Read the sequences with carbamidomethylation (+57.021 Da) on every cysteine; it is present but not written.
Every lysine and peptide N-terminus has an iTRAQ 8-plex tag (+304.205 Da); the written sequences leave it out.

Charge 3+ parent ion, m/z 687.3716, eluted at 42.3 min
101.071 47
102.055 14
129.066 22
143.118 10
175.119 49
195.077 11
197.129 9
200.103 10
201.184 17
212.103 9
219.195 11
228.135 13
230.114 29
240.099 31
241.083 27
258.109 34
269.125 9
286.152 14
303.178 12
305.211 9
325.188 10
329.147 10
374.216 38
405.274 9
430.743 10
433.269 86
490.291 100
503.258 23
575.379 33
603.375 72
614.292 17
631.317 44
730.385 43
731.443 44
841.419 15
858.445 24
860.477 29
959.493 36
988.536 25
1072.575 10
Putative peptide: QGLQEQLTQVQEAQR
Estimated confidence: almost certain
PTMs: only the fixed ones; Elemental formula: C79[13C]7H146N27[15N]O30; Calculated mass: 2059.0965 Da; Precursor error: -1.7 ppm; Bond coverage: 14 of 14; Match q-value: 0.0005; From protein: non-specific serine/threonine protein kinase (Cdc42bpg, D3Z837); Residues: 763-777; Neutral mass: 2059.093 Da; Order not fixed by the main ion series: none
Peak identities:
101.071 47 imm Q
102.055 14 imm E
129.066 22 ?
143.118 10 ?
175.119 49 y1
195.077 11 ?
197.129 9 ?
200.103 10 int. AQ
201.184 17 ?
212.103 9 int. TQ-H2O
219.195 11 ?
228.135 13 int. QV
230.114 29 int. TQ
240.099 31 int. QE-H2O
241.083 27 ?
258.109 34 int. QE
269.125 9 ?
286.152 14 y2-NH3
303.178 12 y2
305.211 9 tag ion
325.188 10 ?
329.147 10 int. QEA
374.216 38 y3
405.274 9 a1
430.743 10 ?
433.269 86 b1
490.291 100 b2
503.258 23 y4
575.379 33 a3
603.375 72 b3
614.292 17 y5-NH3
631.317 44 y5
730.385 43 y6
731.443 44 b4
841.419 15 y7-NH3
858.445 24 y7
860.477 29 b5
959.493 36 y8
988.536 25 b6
1072.575 10 y9

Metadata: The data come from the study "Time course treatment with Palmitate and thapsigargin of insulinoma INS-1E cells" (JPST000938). Origin (species): Rattus rattus. Recorded for this sample: material: INS-1E insulinoma cells; strain: INS-1E. Protein digestion was performed with trypsin. Instrument: LTQ Orbitrap Velos, HCD.